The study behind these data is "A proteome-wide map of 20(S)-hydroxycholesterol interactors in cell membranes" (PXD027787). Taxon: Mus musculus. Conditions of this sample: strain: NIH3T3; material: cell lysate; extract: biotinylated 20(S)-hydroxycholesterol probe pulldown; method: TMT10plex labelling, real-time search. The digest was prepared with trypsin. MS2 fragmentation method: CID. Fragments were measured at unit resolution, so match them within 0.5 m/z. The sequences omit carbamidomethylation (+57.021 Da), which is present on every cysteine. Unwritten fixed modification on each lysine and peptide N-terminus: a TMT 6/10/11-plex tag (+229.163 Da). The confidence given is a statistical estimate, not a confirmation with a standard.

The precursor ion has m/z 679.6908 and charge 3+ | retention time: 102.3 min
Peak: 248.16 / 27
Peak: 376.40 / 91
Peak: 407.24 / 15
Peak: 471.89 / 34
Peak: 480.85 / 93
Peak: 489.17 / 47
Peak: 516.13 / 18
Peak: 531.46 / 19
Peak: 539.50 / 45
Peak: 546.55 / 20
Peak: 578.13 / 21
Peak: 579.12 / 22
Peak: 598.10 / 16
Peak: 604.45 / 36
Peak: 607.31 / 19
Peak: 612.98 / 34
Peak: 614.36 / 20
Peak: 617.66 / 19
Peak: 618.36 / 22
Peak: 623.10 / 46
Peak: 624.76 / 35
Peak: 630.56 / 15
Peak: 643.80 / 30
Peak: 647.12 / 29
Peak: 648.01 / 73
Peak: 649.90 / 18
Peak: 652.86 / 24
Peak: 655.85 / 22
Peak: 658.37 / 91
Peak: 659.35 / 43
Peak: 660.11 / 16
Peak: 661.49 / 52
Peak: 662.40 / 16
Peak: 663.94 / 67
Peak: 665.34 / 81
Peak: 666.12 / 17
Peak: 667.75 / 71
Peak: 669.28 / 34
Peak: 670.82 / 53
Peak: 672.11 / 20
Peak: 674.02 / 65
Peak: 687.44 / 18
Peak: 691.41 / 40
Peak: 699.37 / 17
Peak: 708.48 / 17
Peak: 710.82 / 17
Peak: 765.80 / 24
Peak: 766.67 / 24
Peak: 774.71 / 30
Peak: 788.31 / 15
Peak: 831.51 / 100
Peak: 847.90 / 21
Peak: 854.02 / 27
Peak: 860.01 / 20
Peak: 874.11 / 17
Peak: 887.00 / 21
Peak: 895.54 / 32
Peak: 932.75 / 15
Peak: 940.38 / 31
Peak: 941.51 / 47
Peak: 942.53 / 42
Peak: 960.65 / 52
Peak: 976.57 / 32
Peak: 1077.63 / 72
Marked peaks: {"376.40": "y1 +K", "604.45": "y3 +DI", "691.41": "y4 +S", "960.65": "y7 +PAT", "480.85": "y7++", "531.46": "y8++ +T", "847.90": "y13++", "687.44": "b4", "976.57": "b6 +CE", "1077.63": "b7 +T", "539.50": "b7++", "831.51": "b13++", "579.12": "b8-H2O++", "614.36": "b9-H2O++", "708.48": "b11-H2O++"}
Leading candidate: NTELCETPATSDIK
Chance of being right: 99%
Lower-ranked matches: none
Modified residues: only the fixed ones
Precursor mass error: +0.2 ppm
Matched intensity: 30%
Measured neutral mass: 2036.051 Da
Order not shown by the fragments: T2-L4, C5-E6, P8-T10, D12-I13